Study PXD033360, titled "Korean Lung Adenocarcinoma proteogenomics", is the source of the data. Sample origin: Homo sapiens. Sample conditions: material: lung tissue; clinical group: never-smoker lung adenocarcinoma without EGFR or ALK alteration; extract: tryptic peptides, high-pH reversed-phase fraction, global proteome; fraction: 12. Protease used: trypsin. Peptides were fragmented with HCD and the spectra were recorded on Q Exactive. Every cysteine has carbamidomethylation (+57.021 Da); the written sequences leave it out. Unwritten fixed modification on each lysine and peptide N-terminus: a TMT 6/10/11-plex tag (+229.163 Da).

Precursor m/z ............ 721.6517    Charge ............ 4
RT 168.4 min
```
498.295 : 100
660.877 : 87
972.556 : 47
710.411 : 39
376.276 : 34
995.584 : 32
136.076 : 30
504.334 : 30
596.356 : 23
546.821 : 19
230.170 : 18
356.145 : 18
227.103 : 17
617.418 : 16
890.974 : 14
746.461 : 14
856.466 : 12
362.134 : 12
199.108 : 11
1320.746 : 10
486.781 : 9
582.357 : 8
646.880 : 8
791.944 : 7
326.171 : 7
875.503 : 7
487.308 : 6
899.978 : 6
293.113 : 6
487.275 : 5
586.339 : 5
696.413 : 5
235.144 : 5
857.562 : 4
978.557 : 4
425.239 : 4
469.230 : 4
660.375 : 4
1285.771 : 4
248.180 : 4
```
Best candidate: RLGPGGLDPVEVYESLPEELQK
Match confidence: almost certain, 99%
Calculated mass: 2882.5795 Da
Share of listed intensity explained: 91%
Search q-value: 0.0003
Order not fixed by the main ion series: R1-D8
What each peak is: b8 2+ at 498.295, b11 2+ at 660.877, y6 at 972.556, b12 2+ at 710.411, y1 at 376.276, b8 at 995.584, imm(Y) at 136.076, y2 at 504.334, b10 2+ at 596.356, b9 2+ at 546.821, whole tag at 230.170, int(PEE) at 356.145, int(PE) at 227.103, y3 at 617.418, b15-H2O 2+ at 890.974, y4 at 746.461, b14 2+ at 856.466, int(PE-CO) at 199.108, b11 at 1320.746, y6 2+ at 486.781, b13 2+ at 791.944, int(LDP) at 326.171, y5 at 875.503, y2-NH3 at 487.308, b15 2+ at 899.978, int(YE) at 293.113, b8-NH3 at 978.557, int(LDPV) at 425.239, int(LPEE) at 469.230